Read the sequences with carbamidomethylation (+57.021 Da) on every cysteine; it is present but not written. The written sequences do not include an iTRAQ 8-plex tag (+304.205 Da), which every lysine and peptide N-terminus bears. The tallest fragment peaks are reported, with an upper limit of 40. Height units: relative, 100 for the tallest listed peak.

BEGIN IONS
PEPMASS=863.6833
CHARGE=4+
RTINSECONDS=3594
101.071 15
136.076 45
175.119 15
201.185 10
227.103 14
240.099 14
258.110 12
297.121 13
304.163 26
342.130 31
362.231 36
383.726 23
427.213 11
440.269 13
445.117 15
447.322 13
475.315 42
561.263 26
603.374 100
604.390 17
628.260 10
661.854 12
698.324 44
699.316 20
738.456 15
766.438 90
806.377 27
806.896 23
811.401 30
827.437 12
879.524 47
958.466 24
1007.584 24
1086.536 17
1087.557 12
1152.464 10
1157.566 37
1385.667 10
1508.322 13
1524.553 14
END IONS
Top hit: GIQYLQEQGM(ox)LGTTPEDIAQFLHQEER
Match confidence: very high, 99%
Other possibilities: none
Mods: oxidation on M10
Monoisotopic mass: 3450.7032 Da
Precursor mass error: +0.2 ppm
Matched intensity: 79%
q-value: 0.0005
Measured neutral mass: 3450.704 Da
Stretches of unproven order: E7-T14, P15-E16, D17-I18, Q24-E25
Peak labels: b(3) = 603.374; b(4) = 766.438; b(5) = 879.524; imm. Y = 136.076; y(5) = 698.324; b(2) = 475.315; y(9) = 1157.566; b(1) = 362.231; int PED = 342.130; y(6) = 811.401; y(13)++ = 806.377; y(2) = 304.163; y(4) = 561.263; y(7) = 958.466; b(6) = 1007.584; y(5) isotope = 699.316; y(8) = 1086.536; imm. Q = 101.071; y(1) = 175.119; int PE = 227.103; int QE-H2O = 240.099; a(2) = 447.322; y(8) isotope = 1087.557; int QE = 258.110; y(11) = 1385.667

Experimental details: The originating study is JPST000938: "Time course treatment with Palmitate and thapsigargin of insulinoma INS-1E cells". Species: Rattus rattus. Rat INS-1E insulinoma cells were treated with palmitate or thapsigargin over a time course (0, 4, 16, 24 h) in biological duplicate, each set labelled with iTRAQ 8-plex. The study maps the beta-cell proteome response to lipotoxicity and ER stress. Sample details: material: INS-1E insulinoma cells; strain: INS-1E. The enzyme used for digestion was trypsin. Fragmentation by HCD; spectra measured on LTQ Orbitrap Velos.